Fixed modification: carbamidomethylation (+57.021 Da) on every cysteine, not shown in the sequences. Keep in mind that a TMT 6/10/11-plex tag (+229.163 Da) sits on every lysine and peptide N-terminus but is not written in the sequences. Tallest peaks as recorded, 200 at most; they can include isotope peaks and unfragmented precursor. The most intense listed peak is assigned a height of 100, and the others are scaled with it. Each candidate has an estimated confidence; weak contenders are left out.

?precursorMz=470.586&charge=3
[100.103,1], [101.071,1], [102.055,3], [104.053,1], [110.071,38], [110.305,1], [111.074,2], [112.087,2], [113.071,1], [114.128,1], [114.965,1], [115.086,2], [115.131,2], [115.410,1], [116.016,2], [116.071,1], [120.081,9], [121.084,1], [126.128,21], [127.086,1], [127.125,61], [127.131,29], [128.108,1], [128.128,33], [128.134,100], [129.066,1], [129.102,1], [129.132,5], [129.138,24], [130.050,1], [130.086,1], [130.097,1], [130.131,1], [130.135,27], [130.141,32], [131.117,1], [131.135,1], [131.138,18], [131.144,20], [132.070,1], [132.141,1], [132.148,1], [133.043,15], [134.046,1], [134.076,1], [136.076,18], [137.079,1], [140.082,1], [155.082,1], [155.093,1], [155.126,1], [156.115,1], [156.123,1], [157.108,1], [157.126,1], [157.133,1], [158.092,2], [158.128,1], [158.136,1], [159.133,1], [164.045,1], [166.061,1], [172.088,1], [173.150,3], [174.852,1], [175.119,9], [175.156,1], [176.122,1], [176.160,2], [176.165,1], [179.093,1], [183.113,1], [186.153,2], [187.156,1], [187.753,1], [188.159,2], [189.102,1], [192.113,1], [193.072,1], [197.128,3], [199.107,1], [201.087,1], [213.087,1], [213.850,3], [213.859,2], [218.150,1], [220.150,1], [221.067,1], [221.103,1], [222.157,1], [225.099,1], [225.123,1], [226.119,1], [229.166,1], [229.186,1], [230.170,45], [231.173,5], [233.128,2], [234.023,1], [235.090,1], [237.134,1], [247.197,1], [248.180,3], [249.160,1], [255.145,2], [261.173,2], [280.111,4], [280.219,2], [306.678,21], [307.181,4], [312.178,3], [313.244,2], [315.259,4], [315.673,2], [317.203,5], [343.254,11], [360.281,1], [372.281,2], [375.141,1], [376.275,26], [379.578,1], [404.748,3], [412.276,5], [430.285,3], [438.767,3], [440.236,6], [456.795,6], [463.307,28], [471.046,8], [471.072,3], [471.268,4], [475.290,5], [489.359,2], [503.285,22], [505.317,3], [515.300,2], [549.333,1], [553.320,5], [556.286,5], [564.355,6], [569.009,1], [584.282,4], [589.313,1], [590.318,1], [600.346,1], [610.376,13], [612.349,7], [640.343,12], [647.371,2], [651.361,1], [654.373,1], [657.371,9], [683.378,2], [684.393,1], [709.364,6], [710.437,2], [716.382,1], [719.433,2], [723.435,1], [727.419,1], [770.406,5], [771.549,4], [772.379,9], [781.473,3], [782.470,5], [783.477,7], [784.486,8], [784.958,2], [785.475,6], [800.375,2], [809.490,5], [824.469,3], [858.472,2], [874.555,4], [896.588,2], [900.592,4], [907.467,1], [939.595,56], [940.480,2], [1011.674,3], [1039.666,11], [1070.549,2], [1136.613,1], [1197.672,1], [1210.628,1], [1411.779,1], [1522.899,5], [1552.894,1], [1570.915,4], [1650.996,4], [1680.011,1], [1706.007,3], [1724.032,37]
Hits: {"ICHCFSK": 0.99}
Modifications: only the fixed ones; Molecular formula: C56[13C]8H102N14[15N]2O15S2; Share of listed intensity explained: 59%; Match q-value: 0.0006; Protein: DnaJ homolog subfamily C member 3 (DNAJC3, Q13217); Neutral mass: 1408.736 Da
Identified fragments: reporter ion = 128.134, reporter ion = 127.125, whole tag = 230.170, immonium H = 110.071, reporter ion = 128.128, reporter ion = 130.141, reporter ion = 127.131, y2 = 463.307, reporter ion = 130.135, y1 = 376.275, reporter ion = 129.138, b2 = 503.285, reporter ion = 126.128, reporter ion = 131.144, reporter ion = 131.138, immonium C(cam) = 133.043, y3 = 610.376, b3 = 640.343, b1 = 343.254, immonium F = 120.081, a4 = 772.379, a3 = 612.349, a2 = 475.290, y4 = 770.406, whole tag+i = 231.173, reporter ion = 129.132, a1 = 315.259, b4 = 800.375, immonium H+i = 111.074, reporter ion+i = 132.141, reporter ion+i = 132.148, immonium C(cam)+i = 134.046, reporter ion = 130.131, y5 = 907.467, immonium F+i = 121.084, reporter ion = 131.135

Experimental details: Sample organism: Homo sapiens. Protein digestion was performed with trypsin. Spectrometer: Q Exactive HF-X. Peaks come from MaxQuant's processed lists, in which most multiply charged fragments are given as 1+.